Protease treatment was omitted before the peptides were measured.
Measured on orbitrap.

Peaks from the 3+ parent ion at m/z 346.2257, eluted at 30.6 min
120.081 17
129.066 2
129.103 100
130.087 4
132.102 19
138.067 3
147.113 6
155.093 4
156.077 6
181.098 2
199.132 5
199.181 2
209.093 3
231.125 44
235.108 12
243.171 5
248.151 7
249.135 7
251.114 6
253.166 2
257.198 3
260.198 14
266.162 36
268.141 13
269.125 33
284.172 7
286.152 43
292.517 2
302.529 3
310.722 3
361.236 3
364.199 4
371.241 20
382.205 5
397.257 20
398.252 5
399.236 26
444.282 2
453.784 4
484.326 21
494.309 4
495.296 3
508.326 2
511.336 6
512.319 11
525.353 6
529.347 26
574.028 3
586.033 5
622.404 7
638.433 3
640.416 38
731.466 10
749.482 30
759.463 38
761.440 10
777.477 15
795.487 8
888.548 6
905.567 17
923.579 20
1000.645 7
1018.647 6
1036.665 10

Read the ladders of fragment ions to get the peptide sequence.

The precursor m/z of 346.2257 at charge 3+ translates to a neutral mass of 1035.655 Da.

y ions read from the C-terminal end; the starting point is water plus a proton (19.018):
y1 132.102: +113.084 = L/I
y2 260.198: +128.096 = K
y3 397.257: +137.059 = H
y4 525.353: +128.096 = K
y5 638.433: +113.080 = L/I
Remainder from the last y ion to MH+: 398.23 = an unassigned stretch

b ions, from the N-terminus, starting at a proton (1.007):
b2 286.152: +285.145 = a gap consistent with E + R, or V + W
b3 399.236: +113.084 = L/I
b4 512.319: +113.083 = L/I
b5 640.416: +128.097 = K
b6 777.477: +137.061 = H
b7 905.567: +128.090 = K
Spacing between the final b ion and MH+ minus water: 113.08 = L/I

So far the sequence reads (285.145 Da)LLKHKL, with masses in place of the unread parts. Any L could be I.

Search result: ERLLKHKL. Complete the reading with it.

285.145: ER, 285.144 by calculation
Whole peptide: calculated 1035.655 Da, measured 1035.655.

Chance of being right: 99%
Fragment assignments: 132.102 is y1; 199.132 is y3(2+); 243.171 is y2-17; 248.151 is b4-17(2+); 260.198 is y2; 266.162 is internal KH; 268.141 is b2-18; 269.125 is b2-17; 286.152 is b2; 371.241 is a3; 382.205 is b3-17; 397.257 is y3; 399.236 is b3; 444.282 is b7-18(2+); 484.326 is a4; 494.309 is b4-18; 495.296 is b4-17; 508.326 is y4-17; 512.319 is b4; 525.353 is y4; 622.404 is b5-18; 638.433 is y5; 640.416 is b5; 749.482 is a6; 759.463 is b6-18; 777.477 is b6; 888.548 is b7-17; 905.567 is b7; 1036.665 is p